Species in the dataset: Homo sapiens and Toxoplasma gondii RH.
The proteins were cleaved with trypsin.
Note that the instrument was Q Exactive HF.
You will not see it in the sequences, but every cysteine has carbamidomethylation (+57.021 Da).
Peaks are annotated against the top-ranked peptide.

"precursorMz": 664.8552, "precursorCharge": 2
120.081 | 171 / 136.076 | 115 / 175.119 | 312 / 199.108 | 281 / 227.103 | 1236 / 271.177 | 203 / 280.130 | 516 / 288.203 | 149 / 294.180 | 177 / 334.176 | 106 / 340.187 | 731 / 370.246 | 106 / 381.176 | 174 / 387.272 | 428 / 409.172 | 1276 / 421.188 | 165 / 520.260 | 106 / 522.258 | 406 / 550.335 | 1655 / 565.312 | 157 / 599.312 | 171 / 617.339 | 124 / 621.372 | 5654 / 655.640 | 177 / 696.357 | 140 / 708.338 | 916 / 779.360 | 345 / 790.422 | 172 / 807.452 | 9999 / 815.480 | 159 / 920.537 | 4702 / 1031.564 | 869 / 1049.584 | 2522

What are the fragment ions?
175.119  y1 +R
288.203  y2 +L
387.272  y3 +V
550.335  y4 +Y
621.372  y5 +A
807.452  y6 +W
920.537  y7 +L
1049.584  y8 +E
280.130  b3 +(pyro)-QAP
409.172  b4 +E
522.258  b5 +L
708.338  b6 +W
271.177  y2-NH3
370.246  y3-NH3
790.422  y6-NH3
1031.564  y8-H2O
565.312  y9-NH3 2+
381.176  a4
199.108  int PE-CO
227.103  int PE
334.176  int AYV
340.187  int PEL
421.188  int WAY
520.260  int WAYV
136.076  Imm-Y

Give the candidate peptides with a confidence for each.
#1 (pyro)-QAPELWAYVLR (0.99)

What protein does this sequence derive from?
Clathrin heavy chain (BN1205_084360, B9PTE8, Toxoplasma gondii), residues 983 to 993.

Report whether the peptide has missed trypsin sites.
No.

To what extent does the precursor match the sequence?
+2.5 ppm, based on a calculated m/z of 664.8535.